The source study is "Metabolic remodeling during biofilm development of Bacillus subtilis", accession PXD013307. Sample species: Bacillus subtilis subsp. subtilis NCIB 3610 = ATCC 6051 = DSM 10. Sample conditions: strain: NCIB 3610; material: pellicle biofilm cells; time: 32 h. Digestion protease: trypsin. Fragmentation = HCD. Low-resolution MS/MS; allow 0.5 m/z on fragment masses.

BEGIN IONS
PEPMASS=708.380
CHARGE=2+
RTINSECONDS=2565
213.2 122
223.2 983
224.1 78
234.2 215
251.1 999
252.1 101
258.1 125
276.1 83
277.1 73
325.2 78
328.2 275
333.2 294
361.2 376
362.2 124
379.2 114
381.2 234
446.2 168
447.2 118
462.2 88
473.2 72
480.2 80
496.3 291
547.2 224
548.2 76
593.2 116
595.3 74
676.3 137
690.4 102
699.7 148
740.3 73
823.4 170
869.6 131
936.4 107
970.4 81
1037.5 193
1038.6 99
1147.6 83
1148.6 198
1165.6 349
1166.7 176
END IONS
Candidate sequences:
- HLQTLFETLGEK - 99%
Elemental formula: C64H102N16O20
Theoretical neutral mass: 1414.7456 Da
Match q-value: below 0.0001
Source protein: Penicillin-binding protein 4* (pbpE, P32959)
Protein's organism: Bacillus subtilis
Observed mass: 1414.745 Da
Peak annotations:
a2	223.2
b2	251.1
y2-H2O	258.1
y2	276.1
y3	333.2
b3-H2O	361.2
b3	379.2
y4	446.2
b4-H2O	462.2
b4	480.2
y5	547.2
y5 13C	548.2
b5	593.2
y6	676.3
precursor-H2O²⁺	699.7
b6	740.3
y7	823.4
y8	936.4
b8	970.4
y9	1037.5
y9 13C	1038.6
y10-H2O	1147.6
y10-NH3	1148.6
y10	1165.6
y10 13C	1166.7